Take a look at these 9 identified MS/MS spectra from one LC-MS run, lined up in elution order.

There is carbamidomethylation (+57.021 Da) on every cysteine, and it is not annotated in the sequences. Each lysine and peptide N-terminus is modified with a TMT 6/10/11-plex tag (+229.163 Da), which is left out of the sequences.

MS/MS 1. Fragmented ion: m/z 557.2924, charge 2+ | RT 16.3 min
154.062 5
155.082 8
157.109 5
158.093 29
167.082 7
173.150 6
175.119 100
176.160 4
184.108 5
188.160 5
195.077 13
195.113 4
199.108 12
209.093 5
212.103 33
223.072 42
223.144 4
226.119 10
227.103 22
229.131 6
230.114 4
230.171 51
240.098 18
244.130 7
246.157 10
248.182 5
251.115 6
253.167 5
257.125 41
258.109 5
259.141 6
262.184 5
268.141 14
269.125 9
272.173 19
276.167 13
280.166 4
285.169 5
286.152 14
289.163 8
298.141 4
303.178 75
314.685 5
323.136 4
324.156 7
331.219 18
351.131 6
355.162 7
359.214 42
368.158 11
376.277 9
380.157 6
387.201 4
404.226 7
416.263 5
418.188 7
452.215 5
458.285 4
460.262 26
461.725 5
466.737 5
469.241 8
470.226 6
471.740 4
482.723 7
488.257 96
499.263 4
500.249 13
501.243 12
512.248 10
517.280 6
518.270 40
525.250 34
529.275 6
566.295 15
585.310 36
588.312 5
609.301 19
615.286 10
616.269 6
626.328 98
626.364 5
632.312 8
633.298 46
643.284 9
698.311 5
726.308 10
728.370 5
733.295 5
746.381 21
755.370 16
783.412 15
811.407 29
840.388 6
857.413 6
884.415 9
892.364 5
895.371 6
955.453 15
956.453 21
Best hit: EEPPEQR
Chance of being right: 98%
Cleavages seen: 5 of 6
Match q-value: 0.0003
Protein: PITH domain-containing protein 1 (Pithd1, Q8BWR2)
Explained peaks:
- 175.119: y1
- 626.328: y5
- 488.257: b2
- 303.178: y2
- 230.171: whole tag
- 359.214: b1
- 585.310: b3
- 158.093: y1-NH3
- 811.407: b5
- 460.262: a2
- 227.103: internal EP
- 609.301: y5-NH3
- 240.098: internal EQ-H2O
- 331.219: a1
- 755.370: y6
- 783.412: a5
- 286.152: y2-NH3
- 199.108: internal EP-CO
- 512.248: y4-NH3
- 324.156: internal EPP
- 355.162: internal PEQ
- 529.275: y4
- 209.093: internal EP-H2O
- 157.109: y1-H2O
- 258.109: internal EQ
- 285.169: y2-H2O
- 452.215: internal PPEQ
- 195.113: internal PP
- 230.114: internal EQ-CO

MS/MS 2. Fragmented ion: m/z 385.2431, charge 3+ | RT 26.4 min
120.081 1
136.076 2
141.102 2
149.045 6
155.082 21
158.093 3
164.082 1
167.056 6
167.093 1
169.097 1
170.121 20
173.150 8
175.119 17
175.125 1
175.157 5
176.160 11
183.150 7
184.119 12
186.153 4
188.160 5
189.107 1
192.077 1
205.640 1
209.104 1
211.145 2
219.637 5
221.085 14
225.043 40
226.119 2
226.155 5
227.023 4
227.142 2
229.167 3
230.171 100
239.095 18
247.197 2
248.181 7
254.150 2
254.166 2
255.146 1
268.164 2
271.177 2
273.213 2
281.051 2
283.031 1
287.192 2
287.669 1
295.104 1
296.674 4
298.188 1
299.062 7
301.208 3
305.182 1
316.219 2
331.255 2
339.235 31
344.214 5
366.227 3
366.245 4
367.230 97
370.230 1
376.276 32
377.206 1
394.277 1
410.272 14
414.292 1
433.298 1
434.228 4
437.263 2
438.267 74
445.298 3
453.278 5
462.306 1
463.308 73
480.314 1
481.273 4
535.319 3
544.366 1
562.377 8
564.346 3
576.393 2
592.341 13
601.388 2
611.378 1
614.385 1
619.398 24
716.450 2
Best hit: HAPGVSK
Chance of being right: 99%
Cleavages seen: 6 of 6
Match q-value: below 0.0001
Protein: Microtubule-associated protein 1A (Map1a, Q9QYR6)
Explained peaks:
- 230.171: whole tag
- 367.230: b1
- 438.267: b2
- 463.308: y2
- 376.276: y1
- 339.235: a1
- 619.398: y4
- 155.082: internal PG
- 410.272: a2
- 592.341: b4
- 184.119: b1²⁺
- 562.377: y3
- 219.637: b2²⁺
- 296.674: b4²⁺
- 564.346: a4
- 445.298: y2-H2O
- 535.319: b3
- 141.102: internal AP-CO
- 716.450: y5
- 601.388: y4-H2O
- 268.164: b3²⁺
- 226.119: internal APG
- 254.150: internal PGV
- 169.097: internal AP
- 544.366: y3-H2O
- 287.669: b4-H2O²⁺

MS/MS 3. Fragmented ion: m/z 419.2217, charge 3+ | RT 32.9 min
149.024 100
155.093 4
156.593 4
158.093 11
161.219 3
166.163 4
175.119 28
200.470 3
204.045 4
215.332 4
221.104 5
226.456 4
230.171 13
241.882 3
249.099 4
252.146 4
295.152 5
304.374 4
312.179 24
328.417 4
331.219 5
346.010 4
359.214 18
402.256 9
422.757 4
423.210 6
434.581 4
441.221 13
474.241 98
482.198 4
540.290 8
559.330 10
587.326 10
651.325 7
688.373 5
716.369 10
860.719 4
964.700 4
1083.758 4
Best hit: EDLEVEHR
Chance of being right: 99%
Cleavages seen: 7 of 7
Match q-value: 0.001
Protein: A-kinase anchor protein 9 (Akap9, Q70FJ1)
Explained peaks:
- 474.241: b2
- 175.119: y1
- 312.179: y2
- 359.214: b1
- 441.221: y3
- 230.171: whole tag
- 158.093: y1-NH3
- 587.326: b3
- 559.330: a3
- 716.369: b4
- 540.290: y4
- 651.325: y5-H2O
- 423.210: y3-H2O
- 688.373: a4
- 295.152: y2-NH3
- 331.219: a1
- 156.593: y2²⁺

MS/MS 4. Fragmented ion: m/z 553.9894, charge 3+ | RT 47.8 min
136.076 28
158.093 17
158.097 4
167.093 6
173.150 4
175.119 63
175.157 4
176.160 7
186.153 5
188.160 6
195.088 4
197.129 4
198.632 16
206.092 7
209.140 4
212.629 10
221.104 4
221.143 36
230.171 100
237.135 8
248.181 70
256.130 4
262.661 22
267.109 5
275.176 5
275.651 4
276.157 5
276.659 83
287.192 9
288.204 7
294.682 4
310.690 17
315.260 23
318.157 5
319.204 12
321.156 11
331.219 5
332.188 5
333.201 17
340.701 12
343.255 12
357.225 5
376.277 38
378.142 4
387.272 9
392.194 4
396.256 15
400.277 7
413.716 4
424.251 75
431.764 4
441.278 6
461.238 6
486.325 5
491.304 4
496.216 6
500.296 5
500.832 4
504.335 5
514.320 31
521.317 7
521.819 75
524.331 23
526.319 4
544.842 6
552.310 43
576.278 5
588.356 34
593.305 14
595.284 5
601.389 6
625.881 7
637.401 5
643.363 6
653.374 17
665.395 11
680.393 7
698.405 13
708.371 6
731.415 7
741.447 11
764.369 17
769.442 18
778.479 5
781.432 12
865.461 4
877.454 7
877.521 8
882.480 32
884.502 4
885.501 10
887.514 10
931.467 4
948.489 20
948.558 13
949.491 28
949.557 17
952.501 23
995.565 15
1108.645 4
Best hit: GHQLLTQEHVLR
Chance of being right: 99%
Cleavages seen: 11 of 11
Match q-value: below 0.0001
Protein: Agrin (Agrn, A2ASQ1)
Explained peaks:
- 230.171: whole tag
- 276.659: b3²⁺
- 424.251: b2
- 175.119: y1
- 552.310: b3
- 882.480: y7
- 524.331: y4
- 158.093: y1-NH3
- 333.201: b4²⁺
- 653.374: y5
- 396.256: a2
- 995.565: y8
- 781.432: y6
- 665.395: b4
- 212.629: b2²⁺
- 287.192: b1
- 387.272: y3
- 288.204: y2
- 496.216: internal TQEH
- 778.479: b5
- 637.401: a4
- 1108.645: y9
- 865.461: y7-NH3

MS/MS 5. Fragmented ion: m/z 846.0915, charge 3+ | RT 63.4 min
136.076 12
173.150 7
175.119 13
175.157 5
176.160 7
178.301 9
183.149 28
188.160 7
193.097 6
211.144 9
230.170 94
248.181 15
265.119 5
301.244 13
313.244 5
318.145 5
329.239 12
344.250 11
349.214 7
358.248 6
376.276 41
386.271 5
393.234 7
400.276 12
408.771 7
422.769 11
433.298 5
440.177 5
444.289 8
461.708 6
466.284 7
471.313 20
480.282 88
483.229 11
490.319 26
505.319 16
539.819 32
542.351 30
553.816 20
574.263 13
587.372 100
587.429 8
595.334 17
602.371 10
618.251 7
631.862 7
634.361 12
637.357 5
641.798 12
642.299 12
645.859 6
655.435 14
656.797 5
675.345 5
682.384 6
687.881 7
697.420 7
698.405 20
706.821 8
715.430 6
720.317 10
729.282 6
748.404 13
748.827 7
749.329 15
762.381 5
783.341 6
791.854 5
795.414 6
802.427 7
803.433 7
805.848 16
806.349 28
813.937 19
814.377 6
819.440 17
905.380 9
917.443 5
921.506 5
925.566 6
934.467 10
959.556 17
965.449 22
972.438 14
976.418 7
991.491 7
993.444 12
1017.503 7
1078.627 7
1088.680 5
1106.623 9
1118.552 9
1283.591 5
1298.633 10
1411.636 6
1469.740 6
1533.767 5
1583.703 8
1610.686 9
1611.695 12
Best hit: KQEDFM[+15.9949]TTM[+15.9949]DANEEK
Chance of being right: 99%
Cleavages seen: 12 of 14
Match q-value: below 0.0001
Protein: Spectrin beta chain, non-erythrocytic 1 (Sptbn1, Q62261)
Explained peaks:
- 230.170: whole tag
- 480.282: b4²⁺
- 376.276: y1
- 553.816: b5²⁺
- 819.440: y5
- 959.556: b4
- 505.319: y2
- 748.404: y4
- 634.361: y3
- 642.299: y9²⁺
- 422.769: b3²⁺
- 934.467: y6
- 1106.623: b5
- 1118.552: y8-CH4SO
- 706.821: y10-H2O²⁺
- 587.429: b1
- 1078.627: a5
- 1017.503: y7-CH4SO
- 358.248: b2²⁺
- 1283.591: y9
- 917.443: y6-NH3
Likely also present: RCESCAPGYEGNPIQPGGK/3 at m/z 845.76, with y2 433.298, y3 490.319, y4 587.372, b3 675.345, y5 715.430, b4 762.381, y7 925.566, b6 993.444, b12 1610.686

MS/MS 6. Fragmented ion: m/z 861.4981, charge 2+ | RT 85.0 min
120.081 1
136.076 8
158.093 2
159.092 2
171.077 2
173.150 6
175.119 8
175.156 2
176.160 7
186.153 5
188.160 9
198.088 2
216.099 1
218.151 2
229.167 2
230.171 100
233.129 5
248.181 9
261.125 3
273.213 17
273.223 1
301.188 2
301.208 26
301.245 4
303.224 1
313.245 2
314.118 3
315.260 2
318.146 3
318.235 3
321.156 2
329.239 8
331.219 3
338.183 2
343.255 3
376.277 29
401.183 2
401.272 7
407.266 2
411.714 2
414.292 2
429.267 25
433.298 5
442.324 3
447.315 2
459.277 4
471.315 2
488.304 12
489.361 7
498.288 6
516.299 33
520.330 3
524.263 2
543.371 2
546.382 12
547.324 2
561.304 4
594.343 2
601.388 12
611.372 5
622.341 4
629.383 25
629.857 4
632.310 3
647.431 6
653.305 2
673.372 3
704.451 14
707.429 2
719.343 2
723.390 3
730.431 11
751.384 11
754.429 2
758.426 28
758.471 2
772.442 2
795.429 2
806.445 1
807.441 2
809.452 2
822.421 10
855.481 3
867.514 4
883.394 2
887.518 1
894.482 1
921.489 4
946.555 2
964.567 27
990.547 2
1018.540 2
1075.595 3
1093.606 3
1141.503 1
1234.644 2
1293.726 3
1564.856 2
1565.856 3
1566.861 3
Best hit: AQSLEPYGTGLK
Chance of being right: 99%
Cleavages seen: 11 of 11
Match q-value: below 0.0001
Protein: KN motif and ankyrin repeat domain-containing protein 2 (Kank2, Q8BX02)
Explained peaks:
- 230.171: whole tag
- 516.299: b3
- 376.277: y1
- 758.426: b5
- 964.567: y7
- 301.208: b1
- 429.267: b2
- 629.383: b4
- 273.213: a1
- 704.451: y5
- 601.388: a4
- 488.304: a3
- 546.382: y3
- 730.431: a5
- 136.076: imm Y
- 401.272: a2
- 489.361: y2
- 498.288: b3-H2O
- 647.431: y4
- 233.129: internal PY-CO
- 611.372: b4-H2O
- 867.514: y6
- 1075.595: y8-H2O
- 855.481: b6
- 318.146: internal PYG
- 1093.606: y8
- 261.125: internal PY
- 1293.726: y10
- 1018.540: b7
- 990.547: a7
- 946.555: y7-H2O
- 198.088: internal QS-H2O
- 216.099: internal QS
Likely also present: TQYEAVATSNM[+15.9949]QETEEWYR/3 at m/z 861.07, with y1 175.119, y2 338.183, b2 459.277, y3 524.263, b3 622.341, y4 653.305, b4 751.384, b5 822.421, y6 883.394, b6 921.489

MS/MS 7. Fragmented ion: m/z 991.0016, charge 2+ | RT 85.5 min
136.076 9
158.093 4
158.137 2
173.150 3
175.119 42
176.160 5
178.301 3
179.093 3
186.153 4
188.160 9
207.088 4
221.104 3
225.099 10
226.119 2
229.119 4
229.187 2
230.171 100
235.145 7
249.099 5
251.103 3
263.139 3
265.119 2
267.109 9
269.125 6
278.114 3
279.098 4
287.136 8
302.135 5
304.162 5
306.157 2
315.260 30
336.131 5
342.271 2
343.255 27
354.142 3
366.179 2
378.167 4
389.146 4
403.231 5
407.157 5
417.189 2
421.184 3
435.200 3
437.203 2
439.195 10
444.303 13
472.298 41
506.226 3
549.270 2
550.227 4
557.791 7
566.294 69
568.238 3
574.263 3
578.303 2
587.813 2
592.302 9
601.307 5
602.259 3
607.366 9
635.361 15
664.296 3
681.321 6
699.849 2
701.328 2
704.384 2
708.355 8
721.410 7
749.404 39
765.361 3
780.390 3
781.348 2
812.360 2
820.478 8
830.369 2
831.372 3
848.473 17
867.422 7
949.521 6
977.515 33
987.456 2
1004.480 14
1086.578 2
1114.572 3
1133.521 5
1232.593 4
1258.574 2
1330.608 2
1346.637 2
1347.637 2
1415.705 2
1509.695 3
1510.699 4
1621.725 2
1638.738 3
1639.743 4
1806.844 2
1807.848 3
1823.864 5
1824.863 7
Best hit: IEYNVEHSVDYVER
Chance of being right: 99%
Cleavages seen: 13 of 13
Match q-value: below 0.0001
Protein: Syntaxin-1B (Stx1b, P61264)
Explained peaks:
- 230.171: whole tag
- 566.294: y4
- 175.119: y1
- 472.298: b2
- 749.404: b4
- 977.515: b6
- 315.260: a1
- 343.255: b1
- 848.473: b5
- 635.361: b3
- 1004.480: y8
- 444.303: a2
- 439.195: internal HSVD
- 225.099: internal HS
- 136.076: imm Y
- 592.302: b8-H2O²⁺
- 267.109: internal EH
- 607.366: a3
- 820.478: a5
- 287.136: y2-NH3
- 708.355: b10²⁺
- 721.410: a4
- 235.145: internal YV-CO
- 867.422: y7
- 557.791: b7²⁺
- 949.521: a6
- 681.321: y5
- 249.099: internal EH-H2O
- 302.135: internal SVD
- 304.162: y2
- 601.307: b8²⁺
- 407.157: internal EYN
- 1133.521: y9
- 336.131: internal EHS-H2O
- 403.231: y3
- 279.098: internal DY
- 1639.743: y13+i
- 1510.699: y12+i
- 389.146: internal EYN-H2O
- 207.088: internal HS-H2O
- 1232.593: y10
- 158.093: y1-NH3
- 229.119: internal VE
- 378.167: internal VDY
- 780.390: y6
- 278.114: internal YN
- 263.139: internal YV
- 251.103: internal DY-CO
- 1509.695: y12
- 1114.572: b7
- 664.296: y5-NH3
- 1638.738: y13
- 354.142: internal EHS
- 506.226: internal EYNV
- 1621.725: y13-NH3
- 1415.705: b10
- 1347.637: y11+i
- 366.179: internal VEH
- 1086.578: a7
- 987.456: y8-NH3
- 1346.637: y11
- 549.270: y4-NH3

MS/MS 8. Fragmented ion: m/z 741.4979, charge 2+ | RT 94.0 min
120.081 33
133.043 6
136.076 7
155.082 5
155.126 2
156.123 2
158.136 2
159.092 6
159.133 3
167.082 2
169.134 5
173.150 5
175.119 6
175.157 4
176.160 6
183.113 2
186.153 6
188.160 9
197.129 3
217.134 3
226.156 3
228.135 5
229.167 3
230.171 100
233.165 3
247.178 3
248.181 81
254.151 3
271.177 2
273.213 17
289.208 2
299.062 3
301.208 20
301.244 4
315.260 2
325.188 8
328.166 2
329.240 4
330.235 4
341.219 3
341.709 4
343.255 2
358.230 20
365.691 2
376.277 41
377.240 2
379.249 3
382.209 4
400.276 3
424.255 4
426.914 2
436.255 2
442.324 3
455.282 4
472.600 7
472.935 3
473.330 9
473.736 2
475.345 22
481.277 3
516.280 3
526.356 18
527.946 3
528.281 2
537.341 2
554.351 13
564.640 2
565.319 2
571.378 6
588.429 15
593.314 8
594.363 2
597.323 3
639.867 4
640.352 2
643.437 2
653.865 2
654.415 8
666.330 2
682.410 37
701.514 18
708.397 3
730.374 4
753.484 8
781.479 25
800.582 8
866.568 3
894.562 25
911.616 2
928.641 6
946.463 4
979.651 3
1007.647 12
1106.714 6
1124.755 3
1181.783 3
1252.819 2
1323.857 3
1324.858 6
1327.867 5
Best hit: AGPVQVLIVK
Chance of being right: 99%
Cleavages seen: 9 of 9
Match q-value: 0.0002
Protein: Atlastin-1 (Atl1, Q8BH66)
Explained peaks:
- 230.171: whole tag
- 376.277: y1
- 682.410: b5
- 781.479: b6
- 894.562: b7
- 475.345: y2
- 358.230: b2
- 301.208: b1
- 526.356: a4
- 701.514: y4
- 273.213: a1
- 588.429: y3
- 554.351: b4
- 1007.647: b8
- 753.484: a6
- 654.415: a5
- 325.188: internal PVQ
- 800.582: y5
- 928.641: y6
- 1106.714: b9
- 330.235: a2
- 382.209: internal GPVQ
- 424.255: internal PVQV
- 455.282: b3
- 866.568: a7
- 1181.783: y9
- 254.151: internal GPV
- 979.651: a8
- 341.219: internal QVL
- 1124.755: y8
- 911.616: y6-NH3
- 537.341: internal PVQVL

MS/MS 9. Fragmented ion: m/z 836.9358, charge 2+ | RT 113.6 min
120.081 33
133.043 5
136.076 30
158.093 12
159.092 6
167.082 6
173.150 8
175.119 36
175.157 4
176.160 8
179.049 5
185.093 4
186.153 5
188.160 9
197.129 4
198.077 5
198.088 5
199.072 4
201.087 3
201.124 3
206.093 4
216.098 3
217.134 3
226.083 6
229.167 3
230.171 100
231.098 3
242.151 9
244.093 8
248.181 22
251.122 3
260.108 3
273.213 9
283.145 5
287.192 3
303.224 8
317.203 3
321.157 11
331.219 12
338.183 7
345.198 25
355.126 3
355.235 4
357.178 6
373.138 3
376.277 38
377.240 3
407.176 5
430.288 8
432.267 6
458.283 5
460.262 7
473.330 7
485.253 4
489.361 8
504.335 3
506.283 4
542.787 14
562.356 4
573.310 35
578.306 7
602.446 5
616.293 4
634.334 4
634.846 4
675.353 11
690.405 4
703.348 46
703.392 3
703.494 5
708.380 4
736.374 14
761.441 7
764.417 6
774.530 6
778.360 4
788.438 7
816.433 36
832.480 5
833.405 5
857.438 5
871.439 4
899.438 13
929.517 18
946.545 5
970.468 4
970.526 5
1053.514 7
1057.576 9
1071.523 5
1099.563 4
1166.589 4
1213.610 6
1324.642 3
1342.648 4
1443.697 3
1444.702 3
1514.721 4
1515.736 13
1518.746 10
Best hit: TENELLQMFYR
Chance of being right: 99%
Cleavages seen: 10 of 10
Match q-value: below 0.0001
Protein: Coronin-2A (Coro2a, Q8C0P5)
Explained peaks:
- 230.171: whole tag
- 703.348: b4
- 816.433: b5
- 175.119: y1
- 120.081: imm F
- 136.076: imm Y
- 929.517: b6
- 331.219: b1
- 158.093: y1-NH3
- 321.157: y2-NH3
- 675.353: a4
- 1057.576: b7
- 303.224: a1
- 460.262: b2
- 788.438: a5
- 338.183: y2
- 1213.610: y9
- 432.267: a2
- 357.178: internal NEL
- 970.526: y7
- 857.438: y6
- 407.176: internal QMF
- 485.253: y3
- 355.235: internal LLQ
- 1342.648: y10
- 1099.563: y8
- 616.293: y4
- 373.138: internal ENE
- 1324.642: y10-H2O
- 355.126: internal ENE-H2O
Likely also present: DLDYYATLLK/2 at m/z 836.99, with y1 376.277, b2 458.283, y2 489.361, b3 573.310, y3 602.446, y4 703.494, b4 736.374, y5 774.530, b5 899.438, b7 1071.523

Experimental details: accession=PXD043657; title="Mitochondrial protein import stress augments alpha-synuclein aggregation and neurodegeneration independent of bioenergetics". The sample was prepared from Mus musculus. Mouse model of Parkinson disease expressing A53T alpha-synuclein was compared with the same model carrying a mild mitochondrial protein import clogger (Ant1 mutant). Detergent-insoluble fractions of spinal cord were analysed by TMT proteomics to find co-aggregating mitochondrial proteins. Experimental condition: material: spinal cord, Triton X-100 insoluble fraction; extract: 0.5% Triton X-100 insoluble fraction. Protein cleavage by trypsin. Mass spectrometer: Orbitrap Fusion Lumos.